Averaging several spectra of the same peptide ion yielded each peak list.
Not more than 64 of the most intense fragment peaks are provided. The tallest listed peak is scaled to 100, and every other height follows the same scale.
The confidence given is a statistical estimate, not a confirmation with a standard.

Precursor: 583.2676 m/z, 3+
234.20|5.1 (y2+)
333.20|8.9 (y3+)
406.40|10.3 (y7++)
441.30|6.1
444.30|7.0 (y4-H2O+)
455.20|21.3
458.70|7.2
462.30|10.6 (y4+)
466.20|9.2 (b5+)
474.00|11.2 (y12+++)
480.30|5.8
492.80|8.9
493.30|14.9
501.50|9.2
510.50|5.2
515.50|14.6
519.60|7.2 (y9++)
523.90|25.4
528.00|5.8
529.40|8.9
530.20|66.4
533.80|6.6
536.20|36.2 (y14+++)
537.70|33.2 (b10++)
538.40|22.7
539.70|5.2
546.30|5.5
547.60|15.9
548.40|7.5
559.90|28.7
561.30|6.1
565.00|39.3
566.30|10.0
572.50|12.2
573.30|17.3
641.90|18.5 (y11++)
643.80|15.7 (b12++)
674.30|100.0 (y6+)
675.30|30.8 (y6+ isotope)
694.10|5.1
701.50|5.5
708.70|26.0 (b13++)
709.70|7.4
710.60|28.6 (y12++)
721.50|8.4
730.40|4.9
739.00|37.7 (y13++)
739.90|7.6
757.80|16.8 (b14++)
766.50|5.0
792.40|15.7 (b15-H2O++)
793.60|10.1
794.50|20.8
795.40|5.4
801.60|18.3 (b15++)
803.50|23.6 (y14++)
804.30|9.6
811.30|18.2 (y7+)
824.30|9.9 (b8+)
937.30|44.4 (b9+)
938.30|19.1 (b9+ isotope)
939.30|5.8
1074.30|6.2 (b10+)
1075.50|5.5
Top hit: AAEGHDENIHPDEVSK
Reliability: almost certain
Next best: none
Modified residues: none
Intensity explained: 54%
From protein: Phosphoribosylaminoimidazole-succinocarboxamide synthase (ade7, Q9UUB4)
Location: 159-174

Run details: This sample is of Schizosaccharomyces pombe origin. Fragmented by CID. Fragment m/z values are accurate only to about 0.5.